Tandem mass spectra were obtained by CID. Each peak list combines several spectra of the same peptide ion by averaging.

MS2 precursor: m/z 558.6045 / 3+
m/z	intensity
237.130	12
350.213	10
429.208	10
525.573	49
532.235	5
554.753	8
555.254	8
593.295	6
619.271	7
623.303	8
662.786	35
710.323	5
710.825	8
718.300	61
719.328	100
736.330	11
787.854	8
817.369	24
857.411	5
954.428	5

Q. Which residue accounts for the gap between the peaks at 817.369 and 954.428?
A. The gap comes to 137.059. The residue that fits is histidine (H), residue mass 137.059.

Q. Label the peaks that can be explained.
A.
ion	m/z
y4	532.24
y6	718.30
y7	817.37
y8	954.43
y10(2+)	554.75
y11(2+)	619.27
y12(2+)	662.79
y13(2+)	719.33
y14(2+)	787.85
y14(3+)	525.57
b2	237.13
b3	350.21
b6	623.30
b8	857.41
b8(2+)	429.21
y13-H2O(2+)	710.32
y10(2+) isotope	555.25
y13-H2O(2+) isotope	710.83

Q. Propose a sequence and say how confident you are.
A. VHLSEGPHVGENENR (prob. 99%)